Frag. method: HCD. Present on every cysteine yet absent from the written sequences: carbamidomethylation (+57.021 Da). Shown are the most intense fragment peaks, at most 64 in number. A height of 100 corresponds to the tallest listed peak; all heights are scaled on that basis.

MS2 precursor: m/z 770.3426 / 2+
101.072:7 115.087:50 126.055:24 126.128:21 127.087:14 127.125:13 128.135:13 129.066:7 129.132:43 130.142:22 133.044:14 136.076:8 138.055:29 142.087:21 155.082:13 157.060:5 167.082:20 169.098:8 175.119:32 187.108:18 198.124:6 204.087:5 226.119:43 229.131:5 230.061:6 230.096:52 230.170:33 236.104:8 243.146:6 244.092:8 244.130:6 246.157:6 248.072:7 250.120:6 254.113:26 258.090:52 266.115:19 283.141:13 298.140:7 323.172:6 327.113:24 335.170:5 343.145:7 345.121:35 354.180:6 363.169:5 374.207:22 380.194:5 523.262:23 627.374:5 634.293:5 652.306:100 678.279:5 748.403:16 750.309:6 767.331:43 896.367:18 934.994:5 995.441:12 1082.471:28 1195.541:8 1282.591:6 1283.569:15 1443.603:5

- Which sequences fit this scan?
  PCSLSVEN[Deamidated]ENYAR
Confidence in the match: 0.99

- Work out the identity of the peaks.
  652.306 -> y5, 258.090 -> b2, 230.096 -> a2, 767.331 -> y6, 345.121 -> b3, 175.119 -> y1, 1082.471 -> y9, 327.113 -> b3-H2O, 523.262 -> y4, 896.367 -> y7, 187.108 -> SV internal, 133.044 -> imm. C(cam), 995.441 -> y8, 244.092 -> EN internal, 169.098 -> SV-H2O internal, 136.076 -> imm. Y, 750.309 -> y6-NH3, 246.157 -> y2, 1282.591 -> y11, 229.131 -> y2-NH3, 634.293 -> y5-H2O